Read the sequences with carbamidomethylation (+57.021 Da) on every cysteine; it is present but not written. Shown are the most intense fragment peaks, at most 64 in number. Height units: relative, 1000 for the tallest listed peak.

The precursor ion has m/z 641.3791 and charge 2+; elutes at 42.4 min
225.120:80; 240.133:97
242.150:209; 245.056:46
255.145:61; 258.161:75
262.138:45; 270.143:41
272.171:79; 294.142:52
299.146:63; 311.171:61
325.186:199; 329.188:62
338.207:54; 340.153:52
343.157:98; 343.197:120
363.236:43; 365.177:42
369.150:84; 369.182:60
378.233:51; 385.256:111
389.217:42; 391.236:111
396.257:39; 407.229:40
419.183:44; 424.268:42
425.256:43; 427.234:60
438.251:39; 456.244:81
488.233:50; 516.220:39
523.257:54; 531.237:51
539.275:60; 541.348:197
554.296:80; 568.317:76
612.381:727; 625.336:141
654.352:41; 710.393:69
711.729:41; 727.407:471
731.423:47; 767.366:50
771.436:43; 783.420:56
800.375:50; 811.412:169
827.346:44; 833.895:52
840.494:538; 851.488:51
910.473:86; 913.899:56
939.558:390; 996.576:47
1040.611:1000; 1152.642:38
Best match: IQTVIDAGVIPR (99%)
Formula: C57H100N16O17
Share of listed intensity explained: 59%
Cleavages seen: 8 of 11
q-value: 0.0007
Neutral mass: 1280.744 Da
Peaks accounted for:
* 225.120 = b2-NH3
* 242.150 = b2
* 255.145 = y2-NH3
* 272.171 = y2
* 325.186 = b3-H2O
* 343.197 = b3
* 385.256 = y3
* 541.348 = y5
* 612.381 = y6
* 710.393 = y7-NH3
* 727.407 = y7
* 840.494 = y8
* 939.558 = y9
* 1040.611 = y10

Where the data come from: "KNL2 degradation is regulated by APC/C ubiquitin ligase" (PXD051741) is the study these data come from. Sample: Arabidopsis thaliana. Conditions of this sample: extract: IgG bead affinity purification, in-gel tryptic digest. Proteolysis was carried out with trypsin. Instrument used: maXis.